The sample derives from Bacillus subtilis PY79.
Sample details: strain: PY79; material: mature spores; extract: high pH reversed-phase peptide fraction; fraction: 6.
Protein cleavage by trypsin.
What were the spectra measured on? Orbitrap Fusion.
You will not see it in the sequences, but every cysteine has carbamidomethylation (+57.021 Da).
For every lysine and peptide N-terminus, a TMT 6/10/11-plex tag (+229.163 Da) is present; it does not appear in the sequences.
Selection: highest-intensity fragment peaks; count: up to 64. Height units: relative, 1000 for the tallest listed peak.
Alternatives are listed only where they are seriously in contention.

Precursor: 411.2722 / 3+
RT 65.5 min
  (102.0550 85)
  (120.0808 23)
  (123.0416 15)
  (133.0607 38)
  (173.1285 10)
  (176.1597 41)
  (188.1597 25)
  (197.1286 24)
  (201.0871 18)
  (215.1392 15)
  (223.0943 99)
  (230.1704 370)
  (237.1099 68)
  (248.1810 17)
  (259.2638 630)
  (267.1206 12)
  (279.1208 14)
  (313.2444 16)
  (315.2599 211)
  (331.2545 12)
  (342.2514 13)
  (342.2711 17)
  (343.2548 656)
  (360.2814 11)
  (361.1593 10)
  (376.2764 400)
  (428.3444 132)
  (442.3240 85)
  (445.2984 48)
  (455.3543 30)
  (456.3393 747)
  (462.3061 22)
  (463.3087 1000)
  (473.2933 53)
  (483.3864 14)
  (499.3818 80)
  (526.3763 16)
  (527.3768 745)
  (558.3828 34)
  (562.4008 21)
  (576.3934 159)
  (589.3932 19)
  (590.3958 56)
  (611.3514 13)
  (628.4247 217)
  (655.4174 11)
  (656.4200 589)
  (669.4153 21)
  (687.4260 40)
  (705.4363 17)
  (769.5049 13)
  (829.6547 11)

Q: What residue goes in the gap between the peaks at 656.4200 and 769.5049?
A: Spacing 113.0849 -> leucine or isoleucine (L/I), residue mass 113.0841.

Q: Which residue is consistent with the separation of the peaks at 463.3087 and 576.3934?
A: The interval measures 113.0847 and matches leucine or isoleucine (L/I), residue mass 113.0841.

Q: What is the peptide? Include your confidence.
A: LIAELSK (near certain, 99%)

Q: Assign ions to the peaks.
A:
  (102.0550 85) E immonium
  (120.0808 23) unknown
  (123.0416 15) unknown
  (133.0607 38) unknown
  (173.1285 10) unknown
  (176.1597 41) unknown
  (188.1597 25) unknown
  (197.1286 24) unknown
  (201.0871 18) internal AE
  (215.1392 15) unknown
  (223.0943 99) unknown
  (230.1704 370) whole tag
  (237.1099 68) unknown
  (248.1810 17) unknown
  (259.2638 630) unknown
  (267.1206 12) unknown
  (279.1208 14) unknown
  (313.2444 16) unknown
  (315.2599 211) a1
  (331.2545 12) unknown
  (342.2514 13) unknown
  (342.2711 17) unknown
  (343.2548 656) b1
  (360.2814 11) unknown
  (361.1593 10) unknown
  (376.2764 400) y1
  (428.3444 132) a2
  (442.3240 85) unknown
  (445.2984 48) y2-18
  (455.3543 30) unknown
  (456.3393 747) b2
  (462.3061 22) unknown
  (463.3087 1000) y2
  (473.2933 53) unknown
  (483.3864 14) unknown
  (499.3818 80) a3
  (526.3763 16) unknown
  (527.3768 745) b3
  (558.3828 34) y3-18
  (562.4008 21) unknown
  (576.3934 159) y3
  (589.3932 19) unknown
  (590.3958 56) unknown
  (611.3514 13) unknown
  (628.4247 217) a4
  (655.4174 11) unknown
  (656.4200 589) b4
  (669.4153 21) unknown
  (687.4260 40) y4-18
  (705.4363 17) y4
  (769.5049 13) b5
  (829.6547 11) unknown